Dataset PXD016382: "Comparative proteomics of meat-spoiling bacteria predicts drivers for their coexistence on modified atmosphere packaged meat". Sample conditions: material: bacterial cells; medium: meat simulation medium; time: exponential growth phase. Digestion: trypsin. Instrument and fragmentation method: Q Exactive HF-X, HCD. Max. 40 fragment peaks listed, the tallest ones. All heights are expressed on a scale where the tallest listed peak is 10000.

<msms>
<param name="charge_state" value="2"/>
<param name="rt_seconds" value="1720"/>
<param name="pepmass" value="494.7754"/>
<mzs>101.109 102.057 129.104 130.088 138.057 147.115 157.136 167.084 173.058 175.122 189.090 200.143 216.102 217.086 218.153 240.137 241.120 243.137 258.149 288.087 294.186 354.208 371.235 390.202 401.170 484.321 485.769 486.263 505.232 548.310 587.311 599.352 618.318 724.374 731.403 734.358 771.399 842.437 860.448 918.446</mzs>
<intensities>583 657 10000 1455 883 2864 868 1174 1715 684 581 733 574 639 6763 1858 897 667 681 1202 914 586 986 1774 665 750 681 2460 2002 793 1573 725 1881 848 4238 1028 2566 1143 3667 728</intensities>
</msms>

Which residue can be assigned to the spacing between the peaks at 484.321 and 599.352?
The step is 115.031; aspartate (D) has residue mass 115.027 and matches it.

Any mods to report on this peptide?
No, none.

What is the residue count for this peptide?
A total of 9 residues.

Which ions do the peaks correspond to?
147.115: y1
218.153: y2
390.202: y4
505.232: y5
618.318: y6
731.403: y7
860.448: y8
258.149: b2
371.235: b3
484.321: b4
599.352: b5
771.399: b7
842.437: b8
129.104: y1-H2O
130.088: y1-NH3
200.143: y2-H2O
240.137: b2-H2O
241.120: b2-NH3
354.208: b3-NH3
101.109: a1
485.769: prec-H2O²⁺
486.263: prec-NH3²⁺
173.058: int. DG
243.137: int. EL
288.087: int. DGD
401.170: int. IDGD
102.057: imm E

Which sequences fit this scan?
KELIDGDAK (0.99)

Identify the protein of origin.
inorganic diphosphatase (KII88_00915, A0AB35FWP2, Leuconostoc gelidum), residues 195 to 203 (other genes whose proteins hold it: 2).